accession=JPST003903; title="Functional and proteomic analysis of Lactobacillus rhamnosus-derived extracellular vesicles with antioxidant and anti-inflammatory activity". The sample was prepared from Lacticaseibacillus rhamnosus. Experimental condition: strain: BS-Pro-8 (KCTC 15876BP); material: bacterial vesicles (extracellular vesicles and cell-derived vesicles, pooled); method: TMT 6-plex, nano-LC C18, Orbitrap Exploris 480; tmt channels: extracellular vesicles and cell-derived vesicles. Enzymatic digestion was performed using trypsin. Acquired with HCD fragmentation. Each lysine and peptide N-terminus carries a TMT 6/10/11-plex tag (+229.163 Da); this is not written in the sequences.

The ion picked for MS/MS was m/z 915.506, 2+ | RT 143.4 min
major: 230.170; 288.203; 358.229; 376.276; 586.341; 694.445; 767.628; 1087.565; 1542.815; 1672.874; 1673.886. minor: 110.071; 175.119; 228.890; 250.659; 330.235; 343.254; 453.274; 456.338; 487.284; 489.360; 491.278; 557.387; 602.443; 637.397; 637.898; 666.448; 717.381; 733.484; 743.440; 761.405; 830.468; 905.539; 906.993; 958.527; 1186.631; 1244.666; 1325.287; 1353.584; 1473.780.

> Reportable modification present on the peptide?
Modifications to report: none.

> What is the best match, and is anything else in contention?
1. QLDMLQEVAGIDIR 0.99

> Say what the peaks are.
175.119 [y1]; 288.203 [y2]; 743.440 [y7]; 1244.666 [y11]; 358.229 [b1]; 586.341 [b3]; 717.381 [b4]; 830.468 [b5]; 958.527 [b6]; 1087.565 [b7]; 1186.631 [b8]; 1542.815 [b12]; 330.235 [a1]; 906.993 [precursor-NH3(2+)]; 230.170 [whole tag]

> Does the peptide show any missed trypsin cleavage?
None were missed.

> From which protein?
Flotillin family protein (E6L36_03950, A0AB74IAJ9), residues 433 to 446; the same sequence is also encoded elsewhere (other genes: 1).

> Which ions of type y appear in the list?
y1, y2, y7 and y11.

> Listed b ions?
b1, b3, b4, b5, b6, b7, b8 and b12.